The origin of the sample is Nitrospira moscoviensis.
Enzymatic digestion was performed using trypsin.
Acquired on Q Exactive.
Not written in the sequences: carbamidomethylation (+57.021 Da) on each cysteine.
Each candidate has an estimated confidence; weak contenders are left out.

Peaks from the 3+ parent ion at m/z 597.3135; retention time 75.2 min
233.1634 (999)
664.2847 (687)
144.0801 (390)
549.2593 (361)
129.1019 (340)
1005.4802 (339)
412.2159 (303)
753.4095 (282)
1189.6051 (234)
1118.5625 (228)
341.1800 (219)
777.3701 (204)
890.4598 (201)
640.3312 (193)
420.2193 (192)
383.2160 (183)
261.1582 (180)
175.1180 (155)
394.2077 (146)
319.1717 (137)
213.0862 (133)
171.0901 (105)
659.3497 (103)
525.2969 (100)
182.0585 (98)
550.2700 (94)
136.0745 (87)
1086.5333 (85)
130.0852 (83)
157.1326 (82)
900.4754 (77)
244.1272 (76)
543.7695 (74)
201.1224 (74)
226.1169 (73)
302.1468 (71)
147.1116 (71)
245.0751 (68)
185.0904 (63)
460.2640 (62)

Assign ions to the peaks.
{"y1 +R": 175.1180, "y3 +GS": 319.1717, "y4 +T": 420.2193, "y5 +E": 549.2593, "y6 +D": 664.2847, "y7 +I": 777.3701, "y8 +L": 890.4598, "y9 +D": 1005.4802, "y10 +I": 1118.5625, "y11 +A": 1189.6051, "y12++ +K": 659.3497, "b2 +FL": 261.1582, "b8": 900.4754, "y3-NH3": 302.1468, "a2": 233.1634, "int. PD-CO": 185.0904, "int. PD": 213.0862, "int. DK": 244.1272, "int. DE": 245.0751, "int. PDK": 341.1800, "int. PDKA": 412.2159, "int. PDKAI": 525.2969, "int. PDKAID": 640.3312}

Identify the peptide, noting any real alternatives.
FLPDKAIDLIDETGSR
Posterior probability: 99%
Not ruled out: none

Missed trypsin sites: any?
Yes; the enzyme missed 1, after K5.